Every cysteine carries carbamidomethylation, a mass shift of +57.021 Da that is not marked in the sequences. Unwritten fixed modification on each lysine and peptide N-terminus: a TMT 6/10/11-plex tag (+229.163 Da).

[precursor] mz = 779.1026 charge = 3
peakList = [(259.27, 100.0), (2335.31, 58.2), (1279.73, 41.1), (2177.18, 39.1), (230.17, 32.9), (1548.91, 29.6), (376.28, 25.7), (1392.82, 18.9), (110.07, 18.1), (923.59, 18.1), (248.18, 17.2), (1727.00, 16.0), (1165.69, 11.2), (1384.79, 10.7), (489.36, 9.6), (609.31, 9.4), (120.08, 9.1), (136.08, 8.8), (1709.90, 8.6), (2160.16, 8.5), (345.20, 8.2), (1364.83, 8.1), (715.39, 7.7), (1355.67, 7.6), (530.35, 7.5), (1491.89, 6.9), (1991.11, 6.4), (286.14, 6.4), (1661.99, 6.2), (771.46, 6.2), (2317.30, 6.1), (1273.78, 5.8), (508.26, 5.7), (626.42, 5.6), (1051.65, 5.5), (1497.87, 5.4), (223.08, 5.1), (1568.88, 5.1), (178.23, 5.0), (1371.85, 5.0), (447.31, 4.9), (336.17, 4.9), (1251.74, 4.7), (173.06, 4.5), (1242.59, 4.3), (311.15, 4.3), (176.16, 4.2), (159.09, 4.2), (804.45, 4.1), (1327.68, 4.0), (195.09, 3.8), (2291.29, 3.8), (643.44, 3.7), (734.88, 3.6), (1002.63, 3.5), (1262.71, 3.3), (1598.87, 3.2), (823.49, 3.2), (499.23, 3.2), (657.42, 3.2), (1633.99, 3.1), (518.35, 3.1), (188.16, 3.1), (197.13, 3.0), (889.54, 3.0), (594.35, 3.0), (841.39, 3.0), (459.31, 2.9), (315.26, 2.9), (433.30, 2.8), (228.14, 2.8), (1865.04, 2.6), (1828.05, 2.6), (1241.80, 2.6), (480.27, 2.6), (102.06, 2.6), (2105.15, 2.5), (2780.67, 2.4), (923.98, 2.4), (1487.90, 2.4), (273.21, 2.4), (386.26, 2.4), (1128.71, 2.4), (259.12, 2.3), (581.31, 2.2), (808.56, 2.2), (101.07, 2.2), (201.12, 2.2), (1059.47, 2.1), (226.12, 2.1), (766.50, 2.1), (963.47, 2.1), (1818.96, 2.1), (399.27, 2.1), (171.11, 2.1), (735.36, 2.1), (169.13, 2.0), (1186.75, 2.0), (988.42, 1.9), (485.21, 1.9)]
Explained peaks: none made
Sequences that fit: no peptide assigned
Measured neutral mass: 2334.286 Da

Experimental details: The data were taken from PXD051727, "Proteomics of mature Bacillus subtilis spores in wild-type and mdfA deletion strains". Taxonomy: Bacillus subtilis PY79. Experimental condition: strain: PY79; material: mature spores; extract: high pH reversed-phase peptide fraction; fraction: 6. Proteins were cut into peptides with trypsin. Mass spectrometer used: Orbitrap Fusion.